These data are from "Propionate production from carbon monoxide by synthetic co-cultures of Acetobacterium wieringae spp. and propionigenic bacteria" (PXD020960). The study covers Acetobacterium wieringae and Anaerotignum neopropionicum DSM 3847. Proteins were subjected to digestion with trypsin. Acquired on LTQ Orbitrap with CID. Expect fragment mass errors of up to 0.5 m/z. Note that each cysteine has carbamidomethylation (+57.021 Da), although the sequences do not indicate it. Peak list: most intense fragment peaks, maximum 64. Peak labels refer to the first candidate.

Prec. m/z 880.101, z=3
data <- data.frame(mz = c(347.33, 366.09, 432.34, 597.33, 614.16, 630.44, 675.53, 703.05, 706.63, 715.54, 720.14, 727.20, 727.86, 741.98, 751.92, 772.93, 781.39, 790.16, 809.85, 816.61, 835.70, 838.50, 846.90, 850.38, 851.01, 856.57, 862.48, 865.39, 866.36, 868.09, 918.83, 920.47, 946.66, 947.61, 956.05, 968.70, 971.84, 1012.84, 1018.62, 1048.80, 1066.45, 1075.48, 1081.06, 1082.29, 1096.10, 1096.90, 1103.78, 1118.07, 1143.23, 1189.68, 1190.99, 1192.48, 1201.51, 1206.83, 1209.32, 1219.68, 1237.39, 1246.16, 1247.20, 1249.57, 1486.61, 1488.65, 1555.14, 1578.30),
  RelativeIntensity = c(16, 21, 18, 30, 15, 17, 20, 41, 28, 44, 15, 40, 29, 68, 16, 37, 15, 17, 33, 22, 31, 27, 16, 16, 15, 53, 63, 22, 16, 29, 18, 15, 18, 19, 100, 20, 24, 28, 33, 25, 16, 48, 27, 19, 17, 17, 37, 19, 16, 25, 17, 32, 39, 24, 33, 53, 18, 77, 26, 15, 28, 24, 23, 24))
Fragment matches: 614.16 [y_5]; 727.20 [y_6 +L]; 856.57 [y_7 +E]; 1219.68 [y_10 +YSL]; 715.54 [y_12^2 +PL]; 968.70 [y_16^2]; 703.05 [b_6]; 790.16 [b_7 +S]; 1209.32 [b_10 +QYQ]; 835.70 [b_14^2]; 1012.84 [b_17^2 +LEL]; 1118.07 [b_19^2 +PI]; 597.33 [y_5-NH3]; 838.50 [y_7-H2O]; 1192.48 [b_10-NH3]; 947.61 [b_16-H2O^2]
Candidates, best first:
1. LCDQGESQYQPLYSLELPIEQK [90%]
Formula: C116H180N28O40S
Calculated monoisotopic mass: 2637.2632 Da
Bond coverage: 9 of 21
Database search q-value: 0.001
Protein match: Formate--tetrahydrofolate ligase (fhs_3, A0A1F2PFH9)
Position in protein: 426-447
Neutral mass: 2637.281 Da
Order not fixed by the main ion series: L1-E6, Q8-Q10, P11-L12, Y13-S14, P18-I19, E20-K22